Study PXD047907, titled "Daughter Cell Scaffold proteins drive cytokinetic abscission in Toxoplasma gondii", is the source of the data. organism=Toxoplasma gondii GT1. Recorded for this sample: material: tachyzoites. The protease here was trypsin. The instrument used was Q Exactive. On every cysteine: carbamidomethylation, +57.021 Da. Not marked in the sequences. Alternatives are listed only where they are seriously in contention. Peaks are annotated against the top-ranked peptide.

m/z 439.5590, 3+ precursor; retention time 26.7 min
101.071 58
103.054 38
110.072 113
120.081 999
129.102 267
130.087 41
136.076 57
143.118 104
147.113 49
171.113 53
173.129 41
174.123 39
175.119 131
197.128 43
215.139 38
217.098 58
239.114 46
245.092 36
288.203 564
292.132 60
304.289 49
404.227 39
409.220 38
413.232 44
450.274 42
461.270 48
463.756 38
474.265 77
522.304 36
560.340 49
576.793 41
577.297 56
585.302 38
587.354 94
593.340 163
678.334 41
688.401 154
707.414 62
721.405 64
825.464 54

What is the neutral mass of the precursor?
Take the m/z, subtract 1.00728, multiply what remains by 3, and you get 1315.655 Da.

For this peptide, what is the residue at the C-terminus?
R (arginine).

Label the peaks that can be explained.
{"y1": 175.119, "y2": 288.203, "y4": 474.265, "y5": 587.354, "y6": 688.401, "y7": 825.464, "y7^2": 413.232, "y8^2": 463.756, "y10^2": 585.302, "y7-H2O^2": 404.227, "y10-NH3^2": 576.793, "b2-NH3": 245.092, "internal TI-H2O": 197.128, "internal TI": 215.139, "internal TH": 239.114, "Imm-H": 110.072, "Imm-F": 120.081, "y10-NH3^2 iso1": 577.297}

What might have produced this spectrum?
  FNETHTIADLR (0.99)

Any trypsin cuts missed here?
Missed cleavages: none.

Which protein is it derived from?
UBX domain-containing protein (TGGT1_220500, S7UH77), residues 330 to 340.